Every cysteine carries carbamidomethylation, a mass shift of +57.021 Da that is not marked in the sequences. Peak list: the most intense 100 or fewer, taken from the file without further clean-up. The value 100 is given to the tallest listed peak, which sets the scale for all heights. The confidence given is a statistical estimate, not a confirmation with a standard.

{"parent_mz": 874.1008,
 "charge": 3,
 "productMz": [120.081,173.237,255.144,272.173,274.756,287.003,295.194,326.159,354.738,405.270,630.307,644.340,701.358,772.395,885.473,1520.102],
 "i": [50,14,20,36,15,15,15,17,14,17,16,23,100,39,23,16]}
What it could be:
1) ETISAQALM[+15.9949]DQFDAVVLAGGSEVPR - 0.90
Mods: oxidation on M9
Molecular formula: C112H182N30O40S
Calculated mass: 2619.2850 Da
Precursor mass error: -1.7 ppm
Backbone bonds with an ion: 6 of 24
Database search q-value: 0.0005
From protein: Glutamate synthase [NADPH] small chain (gltD, Q0K673)
Observed mass: 2619.281 Da
Order taken from the database: E1-Q6, L8-V16, A18-G19, G20-V23, P24-R25
Annotated peaks: immonium F (120.08) | y2-NH3 (255.14) | y2 (272.17) | b6 (630.31) | y6 (644.34) | b7 (701.36) | y8 (772.40) | y9 (885.47)

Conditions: Organism: Cupriavidus necator H16. Promoter pull-down assays with crude protein extracts of a Ralstonia eutropha (Cupriavidus necator) H16-derived PHA copolymer-producing strain were used to find putative transcriptional regulators of the phasin gene phaP1 and the depolymerase genes phaZ3 and phaZ5. Extracts came from the growth phase (24 h, basal PHA) and the PHA-accumulation phase (72 h) on canola oil. Sample details: strain: Re2058/pCB113 (derived from H16); material: promoter pull-down eluate from crude protein extract; medium: mineral salts medium with canola oil and urea; treatment: promoter DNA pull-down. Digestion of the proteins employed trypsin. Instrument for these spectra: Q Exactive HF. The peak lists were processed by MaxQuant, which moves fragments of known charge to their 1+ m/z.